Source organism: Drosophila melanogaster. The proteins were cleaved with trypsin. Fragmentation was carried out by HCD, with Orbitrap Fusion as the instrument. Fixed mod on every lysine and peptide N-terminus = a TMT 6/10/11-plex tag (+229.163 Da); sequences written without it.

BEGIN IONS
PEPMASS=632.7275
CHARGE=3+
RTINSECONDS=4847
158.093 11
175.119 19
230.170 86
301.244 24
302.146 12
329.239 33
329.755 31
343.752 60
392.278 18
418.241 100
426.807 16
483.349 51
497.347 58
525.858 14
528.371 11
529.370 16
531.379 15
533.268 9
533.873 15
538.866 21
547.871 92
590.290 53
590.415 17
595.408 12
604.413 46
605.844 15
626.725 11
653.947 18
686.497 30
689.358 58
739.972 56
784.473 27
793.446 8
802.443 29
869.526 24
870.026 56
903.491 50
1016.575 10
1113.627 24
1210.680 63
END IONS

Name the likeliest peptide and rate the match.
VKPPLTIVGDVSGR
Probability: 0.99
Runners-up: none in contention

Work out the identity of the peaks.
158.093 y1-NH3, 175.119 y1, 230.170 intact tag, 301.244 a1, 302.146 y3-NH3, 329.239 b1, 343.752 b2++, 392.278 b3++, 418.241 y4, 497.347 b5++, 533.268 y5, 538.866 b6-H2O++, 547.871 b6++, 590.290 y6, 595.408 b7-H2O++, 604.413 b7++, 605.844 y12++, 626.725 parent-H2O+++, 653.947 b8++, 686.497 b2, 689.358 y7, 739.972 b10++, 784.473 y13++, 802.443 y8, 903.491 y9, 1016.575 y10, 1113.627 y11, 1210.680 y12

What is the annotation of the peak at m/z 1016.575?
m/z 1016.575 is y10: the last 10 residues (LTIVGDVSGR), charge 1+.

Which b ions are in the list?
b1, b2, b3, b5, b6, b7, b8 and b10.

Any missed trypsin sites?
Zero.

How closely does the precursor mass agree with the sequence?
We calculate m/z 632.7276, so the error is -0.2 ppm.